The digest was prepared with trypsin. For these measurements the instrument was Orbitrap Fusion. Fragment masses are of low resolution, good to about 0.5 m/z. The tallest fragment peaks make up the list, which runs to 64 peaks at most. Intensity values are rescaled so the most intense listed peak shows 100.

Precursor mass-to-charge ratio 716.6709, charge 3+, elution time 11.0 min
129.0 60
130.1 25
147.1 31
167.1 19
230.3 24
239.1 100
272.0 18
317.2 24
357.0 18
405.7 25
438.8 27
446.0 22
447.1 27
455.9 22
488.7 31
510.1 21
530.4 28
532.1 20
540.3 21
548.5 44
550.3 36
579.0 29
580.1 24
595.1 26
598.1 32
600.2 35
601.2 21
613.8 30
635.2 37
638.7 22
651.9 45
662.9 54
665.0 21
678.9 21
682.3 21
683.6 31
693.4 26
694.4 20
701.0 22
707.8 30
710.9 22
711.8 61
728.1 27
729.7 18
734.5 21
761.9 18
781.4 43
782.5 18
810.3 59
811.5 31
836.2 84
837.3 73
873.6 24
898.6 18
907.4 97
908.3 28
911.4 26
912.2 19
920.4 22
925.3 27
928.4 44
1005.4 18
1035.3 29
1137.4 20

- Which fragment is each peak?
  y(1)-H2O (129.0), y(1) (147.1), b(2) (239.1), y(3) (317.2), b(8)^2 (405.7), b(5) (510.1), y(5) (532.1), b(8) (810.3), y(8) (836.2), y(9) (907.4), y(9) iso1 (908.3), b(9) (911.4), b(9) iso1 (912.2), y(10) (1035.3)

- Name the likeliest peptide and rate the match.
  HTPSSSNVTTTQAGC(cam)SSQGIK
Reliability: 0.99

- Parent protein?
  Nucleoprotein TPR (Mgtor, A1Z8P9, Drosophila melanogaster), residues 1873 to 1893.